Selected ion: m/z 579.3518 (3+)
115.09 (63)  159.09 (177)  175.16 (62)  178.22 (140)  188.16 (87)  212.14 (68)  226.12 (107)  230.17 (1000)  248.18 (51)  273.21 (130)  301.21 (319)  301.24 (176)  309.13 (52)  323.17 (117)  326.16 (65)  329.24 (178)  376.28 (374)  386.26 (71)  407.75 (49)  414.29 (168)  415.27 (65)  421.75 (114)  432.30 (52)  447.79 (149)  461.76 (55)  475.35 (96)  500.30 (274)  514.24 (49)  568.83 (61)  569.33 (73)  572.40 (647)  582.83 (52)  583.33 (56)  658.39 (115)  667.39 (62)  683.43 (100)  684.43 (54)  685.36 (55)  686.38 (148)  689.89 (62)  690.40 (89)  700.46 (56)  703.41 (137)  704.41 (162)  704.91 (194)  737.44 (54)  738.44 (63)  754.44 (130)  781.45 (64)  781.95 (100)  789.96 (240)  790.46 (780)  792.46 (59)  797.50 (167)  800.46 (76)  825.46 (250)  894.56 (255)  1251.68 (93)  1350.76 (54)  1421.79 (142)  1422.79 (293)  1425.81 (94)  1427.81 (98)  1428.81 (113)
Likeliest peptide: [TMT6plex]-VGNWRPPQPVK[TMT6plex] - confident
Mods: a TMT 6/10/11-plex tag on the N-terminus and a TMT 6/10/11-plex tag on K11 | Calculated monoisotopic mass: 1735.0299 Da | Backbone bonds with an ion: 9 of 10 | Taxon: Mus musculus | Measured neutral mass: 1735.034 Da | Cleavage: one end was not made by the enzyme | Residues the ladder does not order: none
Annotation: 376.28 (y1), 475.35 (y2), 572.40 (y3), 700.46 (y4), 894.56 (y6), 447.79 (y6²⁺), 704.41 (y10²⁺), 329.24 (b1), 386.26 (b2), 500.30 (b3), 686.38 (b4), 421.75 (b5²⁺), 582.83 (b8²⁺), 683.43 (y4-NH3), 667.39 (y9-NH3²⁺), 825.46 (b5-NH3), 461.76 (b6-NH3²⁺), 301.24 (a1), 658.39 (a4), 323.17 (int. PPQ), 159.09 (W immonium), 230.17 (intact tag), 583.33 (b8²⁺ 13C), 704.91 (y10²⁺ 13C)

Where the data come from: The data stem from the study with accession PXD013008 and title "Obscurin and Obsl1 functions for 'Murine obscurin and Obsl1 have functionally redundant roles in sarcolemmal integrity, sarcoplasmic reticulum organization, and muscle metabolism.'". The origin of the sample is Mus musculus. Whole muscle lysed, acto-myosin removed by precipitation, trypsin digest, isobaric TMT labelling, pooled and fractionated by high pH reverse phase; nano UPLC C18 on Orbitrap with HCD and EThcD fragmentation. Recorded for this sample: run type: fraction series; material: soleus muscle. Protease used: trypsin. Acquisition: HCD on LTQ Orbitrap Elite.